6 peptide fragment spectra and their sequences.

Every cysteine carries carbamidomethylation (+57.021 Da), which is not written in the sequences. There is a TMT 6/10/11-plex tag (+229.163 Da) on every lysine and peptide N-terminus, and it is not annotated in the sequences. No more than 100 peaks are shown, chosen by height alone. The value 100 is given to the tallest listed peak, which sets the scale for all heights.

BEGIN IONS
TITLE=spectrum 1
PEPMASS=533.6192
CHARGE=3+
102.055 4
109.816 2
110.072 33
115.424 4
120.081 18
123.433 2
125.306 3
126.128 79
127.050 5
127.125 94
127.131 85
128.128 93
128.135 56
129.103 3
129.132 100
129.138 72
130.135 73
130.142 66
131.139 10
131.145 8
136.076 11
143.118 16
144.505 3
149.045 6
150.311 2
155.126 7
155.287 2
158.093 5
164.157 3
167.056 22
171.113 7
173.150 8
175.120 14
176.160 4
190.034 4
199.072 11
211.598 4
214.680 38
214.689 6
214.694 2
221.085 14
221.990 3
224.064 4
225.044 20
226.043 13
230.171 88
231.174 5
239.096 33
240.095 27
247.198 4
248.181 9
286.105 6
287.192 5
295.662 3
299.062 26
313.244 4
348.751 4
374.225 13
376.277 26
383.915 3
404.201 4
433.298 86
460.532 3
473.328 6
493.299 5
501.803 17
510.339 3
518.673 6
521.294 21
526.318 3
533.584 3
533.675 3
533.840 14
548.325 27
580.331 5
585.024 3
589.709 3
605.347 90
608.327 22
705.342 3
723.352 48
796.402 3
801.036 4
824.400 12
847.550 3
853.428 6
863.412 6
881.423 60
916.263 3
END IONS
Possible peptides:
1) GSFSDTGLGDGK: 99%
Chemical formula: C63[13C]8H113N15[15N]2O24
Protein match: Thyroid hormone receptor-associated protein 3 (THRAP3, Q9Y2W1)
Protein positions: 376-387
Taxon: Homo sapiens
Identified fragments: 129.132 (tag reporter); 127.125 (tag reporter); 128.128 (tag reporter); 605.347 (y4+); 230.171 (intact tag); 433.298 (y2+); 127.131 (tag reporter); 126.128 (tag reporter); 130.135 (tag reporter); 129.138 (tag reporter); 130.142 (tag reporter); 881.423 (b7+); 128.135 (tag reporter); 723.352 (b5+); 548.325 (y3+); 376.277 (y1+); 608.327 (b4+); 521.294 (b3+); 120.081 (imm. F); 143.118 (GL-CO internal); 374.225 (b2+); 824.400 (b6+); 131.139 (tag reporter); 131.145 (tag reporter); 171.113 (GL internal); 853.428 (a7+); 863.412 (b7-H2O+); 493.299 (a3+); 580.331 (a4+); 287.192 (b1+); 231.174 (intact tag iso1); 796.402 (a6+); 705.342 (b5-H2O+)

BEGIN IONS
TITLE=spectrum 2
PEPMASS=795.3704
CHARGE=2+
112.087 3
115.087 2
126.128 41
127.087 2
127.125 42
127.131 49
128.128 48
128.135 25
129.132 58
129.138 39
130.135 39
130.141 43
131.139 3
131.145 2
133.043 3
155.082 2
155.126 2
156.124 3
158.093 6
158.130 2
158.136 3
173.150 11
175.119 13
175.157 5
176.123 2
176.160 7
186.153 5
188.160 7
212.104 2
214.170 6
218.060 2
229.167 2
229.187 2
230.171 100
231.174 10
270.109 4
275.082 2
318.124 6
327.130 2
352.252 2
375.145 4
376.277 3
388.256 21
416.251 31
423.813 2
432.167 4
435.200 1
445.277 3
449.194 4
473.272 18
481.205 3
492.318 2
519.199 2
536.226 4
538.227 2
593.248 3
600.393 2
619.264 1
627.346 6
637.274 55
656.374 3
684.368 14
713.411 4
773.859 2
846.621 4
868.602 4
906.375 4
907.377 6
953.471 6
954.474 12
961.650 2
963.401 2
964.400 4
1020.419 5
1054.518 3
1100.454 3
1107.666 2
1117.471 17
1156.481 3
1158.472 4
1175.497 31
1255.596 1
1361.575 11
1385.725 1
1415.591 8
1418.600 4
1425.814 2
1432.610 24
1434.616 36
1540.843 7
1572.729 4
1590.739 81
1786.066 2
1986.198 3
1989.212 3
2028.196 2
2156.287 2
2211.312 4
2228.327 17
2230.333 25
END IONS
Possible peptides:
1) WGPGGPGDTSGGCR: 99%
Chemical formula: C63[13C]4H101N20[15N]O22S
Protein match: RanBP-type and C3HC4-type zinc finger-containing protein 1 (RBCK1, Q9BYM8)
Protein positions: 481-494
Taxon: Homo sapiens
Identified fragments: 230.171 (intact tag); 129.132 (tag reporter); 637.274 (y6+); 127.131 (tag reporter); 128.128 (tag reporter); 130.141 (tag reporter); 127.125 (tag reporter); 126.128 (tag reporter); 130.135 (tag reporter); 129.138 (tag reporter); 416.251 (b1+); 128.135 (tag reporter); 388.256 (a1+); 473.272 (b2+); 1117.471 (y12+); 684.368 (b5+); 175.119 (y1+); 231.174 (intact tag iso1); 953.471 (b8+); 318.124 (y2-NH3+); 627.346 (b4+); 158.093 (y1-NH3+); 1020.419 (y11+); 432.167 (y4-NH3+); 536.226 (y5+); 375.145 (y3-NH3+); 270.109 (PGD internal); 449.194 (y4+); 906.375 (y9+); 133.043 (imm. C(cam)); 1054.518 (b9+); 112.087 (imm. R-NH3); 656.374 (a5+); 1156.481 (y13-H2O+); 481.205 (PGGPGD internal); 445.277 (a2+); 131.139 (tag reporter); 1100.454 (y12-NH3+); 131.145 (tag reporter); 327.130 (GPGD internal); 176.123 (y1+ iso1); 963.401 (y10+); 519.199 (y5-NH3+); 275.082 (GGC internal); 212.104 (GPG internal); 1255.596 (b12+); 619.264 (y6-H2O+)

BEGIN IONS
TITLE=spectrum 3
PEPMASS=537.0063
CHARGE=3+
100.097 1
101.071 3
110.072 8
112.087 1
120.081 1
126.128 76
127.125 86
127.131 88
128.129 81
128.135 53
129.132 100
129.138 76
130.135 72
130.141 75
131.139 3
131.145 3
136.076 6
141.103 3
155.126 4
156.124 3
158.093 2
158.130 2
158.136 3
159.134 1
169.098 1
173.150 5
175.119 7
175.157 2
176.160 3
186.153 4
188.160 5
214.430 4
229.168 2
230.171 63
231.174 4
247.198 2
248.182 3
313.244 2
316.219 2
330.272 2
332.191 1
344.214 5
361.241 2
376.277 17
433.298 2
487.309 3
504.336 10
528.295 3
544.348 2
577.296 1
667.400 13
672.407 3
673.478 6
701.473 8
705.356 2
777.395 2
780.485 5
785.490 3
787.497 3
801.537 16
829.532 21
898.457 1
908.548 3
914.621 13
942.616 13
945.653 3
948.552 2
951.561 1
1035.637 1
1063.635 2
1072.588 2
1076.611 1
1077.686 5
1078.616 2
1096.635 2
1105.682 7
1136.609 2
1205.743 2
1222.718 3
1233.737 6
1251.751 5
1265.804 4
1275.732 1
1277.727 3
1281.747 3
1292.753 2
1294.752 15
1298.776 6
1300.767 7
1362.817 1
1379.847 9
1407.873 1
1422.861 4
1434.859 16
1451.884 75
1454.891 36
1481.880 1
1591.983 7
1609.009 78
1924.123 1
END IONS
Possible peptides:
1) NKQLYQK: 99%
Chemical formula: C65[13C]12H128N15[15N]3O18
Protein match: NIF3-like protein 1 (NIF3L1, Q9GZT8)
Protein positions: 228-234
Taxon: Homo sapiens
Identified fragments: 129.132 (tag reporter); 127.131 (tag reporter); 127.125 (tag reporter); 128.129 (tag reporter); 1609.009 (precursor+); 129.138 (tag reporter); 126.128 (tag reporter); 130.141 (tag reporter); 130.135 (tag reporter); 230.171 (intact tag); 128.135 (tag reporter); 829.532 (b3+); 376.277 (y1+); 801.537 (a3+); 667.400 (y3+); 914.621 (a4+); 942.616 (b4+); 504.336 (y2+); 701.473 (b2+); 1105.682 (b5+); 136.076 (imm. Y); 673.478 (a2+); 1233.737 (b6+); 780.485 (y4+); 1077.686 (a5+); 344.214 (b1+); 231.174 (intact tag iso1); 1265.804 (y6+); 131.139 (tag reporter); 487.309 (y2-NH3+); 131.145 (tag reporter); 908.548 (y5+); 101.071 (imm. Q); 1205.743 (a6+); 316.219 (a1+)

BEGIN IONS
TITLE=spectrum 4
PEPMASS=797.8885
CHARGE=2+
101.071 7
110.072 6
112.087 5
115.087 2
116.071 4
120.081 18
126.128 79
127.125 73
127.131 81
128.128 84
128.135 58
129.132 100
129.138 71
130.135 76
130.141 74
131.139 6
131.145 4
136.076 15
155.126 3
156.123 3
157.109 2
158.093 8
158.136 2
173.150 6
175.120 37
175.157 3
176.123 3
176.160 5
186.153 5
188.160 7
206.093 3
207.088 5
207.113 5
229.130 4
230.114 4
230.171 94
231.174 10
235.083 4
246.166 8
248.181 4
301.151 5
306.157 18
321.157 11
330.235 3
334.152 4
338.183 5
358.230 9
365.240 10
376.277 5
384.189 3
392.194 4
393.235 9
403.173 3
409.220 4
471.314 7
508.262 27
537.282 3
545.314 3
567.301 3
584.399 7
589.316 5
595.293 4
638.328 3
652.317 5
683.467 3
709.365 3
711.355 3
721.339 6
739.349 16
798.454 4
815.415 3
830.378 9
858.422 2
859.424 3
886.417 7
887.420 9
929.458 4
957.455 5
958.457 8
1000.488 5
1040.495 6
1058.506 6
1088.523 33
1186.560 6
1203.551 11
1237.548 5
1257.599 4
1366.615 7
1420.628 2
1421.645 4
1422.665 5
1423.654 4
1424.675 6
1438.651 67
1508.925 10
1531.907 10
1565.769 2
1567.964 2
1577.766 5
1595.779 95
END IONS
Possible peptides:
1) YDSGSFATQAYR: 99%
Chemical formula: C68[13C]4H104N17[15N]O23
Protein match: Putative monooxygenase p33MONOX (KIAA1191, Q96A73)
Protein positions: 234-245
Taxon: Homo sapiens
Identified fragments: 129.132 (tag reporter); 230.171 (intact tag); 128.128 (tag reporter); 127.131 (tag reporter); 126.128 (tag reporter); 130.135 (tag reporter); 130.141 (tag reporter); 127.125 (tag reporter); 129.138 (tag reporter); 128.135 (tag reporter); 175.120 (y1+); 508.262 (b2+); 120.081 (imm. F); 739.349 (b5+); 136.076 (imm. Y); 321.157 (y2-NH3+); 231.174 (intact tag iso1); 365.240 (a1+); 393.235 (b1+); 158.093 (y1-NH3+); 886.417 (b6+); 101.071 (imm. Q); 1058.506 (b8+); 1186.560 (b9+); 1040.495 (b8-H2O+); 721.339 (b5-H2O+); 131.139 (tag reporter); 957.455 (b7+); 652.317 (b4+); 301.151 (ATQ internal); 1000.488 (y9+); 112.087 (imm. R-NH3); 338.183 (y2+); 595.293 (b3+); 131.145 (tag reporter); 409.220 (y3+); 1257.599 (b10+); 392.194 (y3-NH3+); 929.458 (a7+); 709.365 (y6+); 638.328 (y5+); 711.355 (a5+); 176.123 (y1+ iso1); 537.282 (y4+); 567.301 (a3+); 157.109 (y1-H2O+); 858.422 (a6+)

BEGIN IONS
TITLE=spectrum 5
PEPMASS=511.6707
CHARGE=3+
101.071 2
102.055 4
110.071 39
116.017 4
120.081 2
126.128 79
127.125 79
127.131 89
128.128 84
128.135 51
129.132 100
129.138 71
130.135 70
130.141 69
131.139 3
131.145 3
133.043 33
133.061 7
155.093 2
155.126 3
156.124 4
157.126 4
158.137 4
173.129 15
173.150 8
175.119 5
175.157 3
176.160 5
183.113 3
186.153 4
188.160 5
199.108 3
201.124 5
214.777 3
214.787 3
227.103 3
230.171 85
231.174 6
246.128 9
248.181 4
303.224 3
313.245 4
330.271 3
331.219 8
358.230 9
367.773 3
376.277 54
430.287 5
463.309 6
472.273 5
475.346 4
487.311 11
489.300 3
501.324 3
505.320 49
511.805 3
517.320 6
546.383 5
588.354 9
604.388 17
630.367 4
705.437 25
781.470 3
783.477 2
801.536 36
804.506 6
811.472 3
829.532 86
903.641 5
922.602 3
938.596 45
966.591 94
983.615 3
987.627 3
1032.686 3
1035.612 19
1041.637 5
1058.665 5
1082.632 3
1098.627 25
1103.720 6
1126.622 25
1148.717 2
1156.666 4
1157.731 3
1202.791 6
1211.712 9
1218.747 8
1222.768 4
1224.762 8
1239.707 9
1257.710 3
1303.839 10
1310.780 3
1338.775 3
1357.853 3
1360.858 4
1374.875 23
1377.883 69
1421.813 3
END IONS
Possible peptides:
1) TVAEKAVK: 90%
Chemical formula: C61[13C]12H128N13[15N]3O18
Protein match: Structural maintenance of chromosomes flexible hinge domain-containing protein 1 (SMCHD1, A6NHR9)
Protein positions: 672-679
Taxon: Homo sapiens
Identified fragments: 129.132 (tag reporter); 127.131 (tag reporter); 230.171 (intact tag); 128.128 (tag reporter); 126.128 (tag reporter); 127.125 (tag reporter); 129.138 (tag reporter); 130.135 (tag reporter); 130.141 (tag reporter); 376.277 (y1+); 128.135 (tag reporter); 331.219 (b1+); 231.174 (intact tag iso1); 1202.791 (y7+); 1103.720 (y6+); 903.641 (y4+); 1058.665 (b6+); 546.383 (y3+); 1041.637 (b6-NH3+); 430.287 (b2+); 102.055 (imm. E); 475.346 (y2+); 630.367 (b4+); 131.139 (tag reporter); 987.627 (b5+); 1157.731 (b7+); 303.224 (a1+); 131.145 (tag reporter); 501.324 (b3+); 1032.686 (y5+)

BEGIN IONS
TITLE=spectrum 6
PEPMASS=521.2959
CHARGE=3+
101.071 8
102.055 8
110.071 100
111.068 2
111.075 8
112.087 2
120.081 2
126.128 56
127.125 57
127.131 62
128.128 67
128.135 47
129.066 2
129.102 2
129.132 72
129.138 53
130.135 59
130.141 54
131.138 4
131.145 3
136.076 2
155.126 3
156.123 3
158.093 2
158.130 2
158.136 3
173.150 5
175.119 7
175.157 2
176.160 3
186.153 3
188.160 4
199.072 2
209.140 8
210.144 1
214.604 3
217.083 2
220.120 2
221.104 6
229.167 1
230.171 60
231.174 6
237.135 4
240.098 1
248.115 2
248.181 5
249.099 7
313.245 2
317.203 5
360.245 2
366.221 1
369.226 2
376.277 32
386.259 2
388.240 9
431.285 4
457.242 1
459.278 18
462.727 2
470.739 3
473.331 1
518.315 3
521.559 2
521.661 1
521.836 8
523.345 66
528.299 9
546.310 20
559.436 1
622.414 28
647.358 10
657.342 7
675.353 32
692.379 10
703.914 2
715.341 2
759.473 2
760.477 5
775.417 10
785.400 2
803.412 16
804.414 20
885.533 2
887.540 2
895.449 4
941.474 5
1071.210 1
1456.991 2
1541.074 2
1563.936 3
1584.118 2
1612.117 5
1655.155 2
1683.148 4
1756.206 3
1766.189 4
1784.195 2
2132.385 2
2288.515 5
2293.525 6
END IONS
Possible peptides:
1) SAASEQHVFK: 99%
Chemical formula: C64[13C]8H114N16[15N]2O20
Protein match: Pre-mRNA-splicing factor ATP-dependent RNA helicase PRP16 (DHX38, Q92620)
Protein positions: 31-40
Taxon: Homo sapiens
Identified fragments: 110.071 (imm. H); 129.132 (tag reporter); 128.128 (tag reporter); 523.345 (y2+); 127.131 (tag reporter); 230.171 (intact tag); 130.135 (tag reporter); 127.125 (tag reporter); 126.128 (tag reporter); 130.141 (tag reporter); 129.138 (tag reporter); 128.135 (tag reporter); 675.353 (b5+); 376.277 (y1+); 622.414 (y3+); 546.310 (b4+); 459.278 (b3+); 803.412 (b6+); 775.417 (a6+); 647.358 (a5+); 388.240 (b2+); 528.299 (b4-H2O+); 101.071 (imm. Q); 111.075 (imm. H iso1); 102.055 (imm. E); 209.140 (HV-CO internal); 657.342 (b5-H2O+); 231.174 (intact tag iso1); 317.203 (b1+); 131.138 (tag reporter); 237.135 (HV internal); 431.285 (a3+); 131.145 (tag reporter); 470.739 (b7++); 518.315 (a4+); 199.072 (SE-H2O internal); 120.081 (imm. F); 785.400 (b6-H2O+); 360.245 (a2+); 887.540 (y5+); 759.473 (y4+); 217.083 (SE internal); 210.144 (HV-CO internal iso1)

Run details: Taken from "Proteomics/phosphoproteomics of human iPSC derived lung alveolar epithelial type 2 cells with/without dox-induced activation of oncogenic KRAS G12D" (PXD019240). In terms of species, the sample is from Homo sapiens. enzyme=trypsin. These spectra were measured on Q Exactive HF-X. Fragment peaks have been charge-reduced to 1+ wherever their charge could be determined.